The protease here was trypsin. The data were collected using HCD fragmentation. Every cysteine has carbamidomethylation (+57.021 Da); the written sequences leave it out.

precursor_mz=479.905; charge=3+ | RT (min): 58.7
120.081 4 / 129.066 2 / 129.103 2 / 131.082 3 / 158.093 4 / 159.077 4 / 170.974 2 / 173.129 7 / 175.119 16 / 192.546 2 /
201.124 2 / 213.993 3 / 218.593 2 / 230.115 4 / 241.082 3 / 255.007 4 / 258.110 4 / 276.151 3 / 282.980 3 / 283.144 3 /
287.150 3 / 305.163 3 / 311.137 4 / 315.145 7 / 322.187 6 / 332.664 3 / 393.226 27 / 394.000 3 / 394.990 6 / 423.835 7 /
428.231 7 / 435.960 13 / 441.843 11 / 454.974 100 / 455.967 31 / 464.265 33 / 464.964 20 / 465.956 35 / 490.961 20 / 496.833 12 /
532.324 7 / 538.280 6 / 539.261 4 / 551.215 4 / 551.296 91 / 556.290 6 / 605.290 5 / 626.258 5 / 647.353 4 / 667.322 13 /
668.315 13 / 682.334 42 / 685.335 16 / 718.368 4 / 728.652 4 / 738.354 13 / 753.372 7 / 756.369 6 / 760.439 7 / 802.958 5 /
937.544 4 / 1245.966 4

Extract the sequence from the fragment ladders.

With m/z 479.905 and charge 3+, the precursor has a neutral mass of 1436.693 Da.

y series, C-terminal end first, starting from the mass of water plus a proton (19.018):
y1 175.119: +156.101 = R
y2 322.187: +147.068 = F
y3 393.226: +71.039 = A
y4 464.265: +71.039 = A
y5 551.296: +87.031 = S
y6 682.334: +131.038 = M
y7 753.372: +71.038 = A
Intact peptide (MH+) less the final y ion: 684.33 = a stretch that the mass alone does not identify

The b ions, taken from the N-terminus, build up from a proton (1.007):
b2 315.145: +314.138 = a gap that could be Q + W
b3 428.231: +113.086 = L/I
b4 556.290: +128.059 = Q
b5 685.335: +129.045 = E
b6 756.369: +71.034 = A

Result: <gap 314.138>LQEAMSAAFR, incomplete where a mass is shown. Each L may be isoleucine.

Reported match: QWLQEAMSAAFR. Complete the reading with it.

314.138 Da is QW, whose residues add up to 314.138.
The whole peptide comes to 1436.687 Da, against 1436.693 measured.

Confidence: 99%
Annotation:
immonium F 120.081
internal SA-CO 131.082
y1-NH3+ 158.093
internal SA 159.077
y1+ 175.119
internal SAA 230.115
internal QE 258.110
y5++ 276.151
a2+ 287.150
y2-NH3+ 305.163
b2+ 315.145
y2+ 322.187
y6-H2O++ 332.664
y3+ 393.226
b3+ 428.231
y4+ 464.265
b4-H2O+ 538.280
b4-NH3+ 539.261
y5+ 551.296
b4+ 556.290
b5-H2O+ 667.322
y6+ 682.334
b5+ 685.335
b6-H2O+ 738.354
y7+ 753.372
b6+ 756.369